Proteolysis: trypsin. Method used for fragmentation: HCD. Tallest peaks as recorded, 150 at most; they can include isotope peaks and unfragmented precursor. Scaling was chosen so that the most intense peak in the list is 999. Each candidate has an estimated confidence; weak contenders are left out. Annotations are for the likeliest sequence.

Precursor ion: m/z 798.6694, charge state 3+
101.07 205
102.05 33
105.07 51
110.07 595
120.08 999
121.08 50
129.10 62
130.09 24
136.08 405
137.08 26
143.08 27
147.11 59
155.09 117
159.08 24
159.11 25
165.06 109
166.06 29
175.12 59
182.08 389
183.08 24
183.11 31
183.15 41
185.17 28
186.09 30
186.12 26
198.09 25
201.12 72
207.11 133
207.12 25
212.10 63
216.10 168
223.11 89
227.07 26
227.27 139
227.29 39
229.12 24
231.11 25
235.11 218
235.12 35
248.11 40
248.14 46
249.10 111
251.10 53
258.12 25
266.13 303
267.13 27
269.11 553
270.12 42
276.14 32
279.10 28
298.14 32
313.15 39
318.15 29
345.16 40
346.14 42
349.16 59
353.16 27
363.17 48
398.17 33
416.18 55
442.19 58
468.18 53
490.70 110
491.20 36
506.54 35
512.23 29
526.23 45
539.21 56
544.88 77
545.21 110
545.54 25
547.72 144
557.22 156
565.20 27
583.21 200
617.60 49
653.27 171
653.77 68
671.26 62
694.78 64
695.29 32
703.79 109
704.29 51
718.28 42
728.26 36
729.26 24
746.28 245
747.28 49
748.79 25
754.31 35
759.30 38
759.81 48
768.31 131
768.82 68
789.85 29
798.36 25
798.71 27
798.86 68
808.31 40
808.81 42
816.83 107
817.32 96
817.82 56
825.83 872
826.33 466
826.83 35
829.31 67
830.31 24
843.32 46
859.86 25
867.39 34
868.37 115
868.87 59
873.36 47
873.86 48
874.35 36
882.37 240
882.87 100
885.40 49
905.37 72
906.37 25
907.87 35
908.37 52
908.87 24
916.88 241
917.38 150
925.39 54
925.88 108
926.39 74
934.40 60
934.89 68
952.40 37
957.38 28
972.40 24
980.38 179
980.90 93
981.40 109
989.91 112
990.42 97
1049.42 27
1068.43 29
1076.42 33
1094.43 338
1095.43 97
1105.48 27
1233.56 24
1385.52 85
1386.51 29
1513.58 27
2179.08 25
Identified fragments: y1 +Y (182.08); y2 +S (269.11); y3 +F (416.18); b2 +HQ (266.13); b3 +S (353.16); b4 +D (468.18); b5 +D (583.21); b6 +Y (746.28); b7 +P (843.32); b8 +H (980.38); b8^2 (490.70); b9 +N (1094.43); b9^2 (547.72); b11^2 +PN (653.27); b12^2 +T (703.79); b13^2 +E (768.31); b14^2 +D (825.83); b15^2 +L (882.37); b16^2 +S (925.88); b17^2 +Q (989.91); y2-18 (251.10); y3-18 (398.17); y4-18 (526.23); b2-18 (248.11); b2-17 (249.10); b5-18 (565.20); b6-18 (728.26); b6-17 (729.26); b9-18 (1076.42); b9-17^2 (539.21); b12-18^2 (694.78); b13-18^2 (759.30); b14-18^2 (816.83); b14-17^2 (817.32); b15-18^2 (873.36); b16-18^2 (916.88); b17-18^2 (980.90); a6 (718.28); a8 (952.40); internal-LS-18 (183.11); internal-QS-18 (198.09); internal-LS (201.12); internal-FS-28 (207.11); internal-PH-28 (207.12); internal-NP (212.10); internal-QS (216.10); internal-DL (229.12); internal-FS (235.11); internal-PH (235.12); internal-QF-28 (248.14); internal-QF (276.14); internal-DY (279.10); internal-PNT (313.15); internal-SQF-18 (345.16); internal-PHN (349.16); internal-SQF (363.17); internal-PNTE (442.19); internal-YPHN (512.23); internal-PNTED (557.22); imm. Q (101.07); imm. E (102.05); imm. H (110.07); imm. F (120.08); imm. Y (136.08); imm. F M+1 (121.08); imm. Y M+1 (137.08); y1 M+1 (183.08); b2 M+1 (267.13); y2 M+1 (270.12); b8^2 M+1 (491.20); b11^2 M+1 (653.77); b12-18^2 M+1 (695.29); b12^2 M+1 (704.29); b6 M+1 (747.28); b13-18^2 M+1 (759.81); b13^2 M+1 (768.82); b14-17^2 M+1 (817.82); b14^2 M+1 (826.33); b14^2 M+2 (826.83); b15-18^2 M+1 (873.86); b15-18^2 M+2 (874.35); b15^2 M+1 (882.87); b16-18^2 M+1 (917.38); b16^2 M+1 (926.39); b17-18^2 M+1 (981.40); b17^2 M+1 (990.42); b9 M+1 (1095.43)
Likeliest peptide: HQSDDYPHNPNTEDLSQFSY, confident
Modifications: none
Chemical formula: C103H140N28O39
Precursor error: +1.3 ppm
Share of listed intensity explained: 79%
Cleavages seen: 17 of 19
Precursor neutral mass: 2392.986 Da
Termini: one end was not made by the enzyme
Order not shown by the fragments: H1-Q2, P10-N11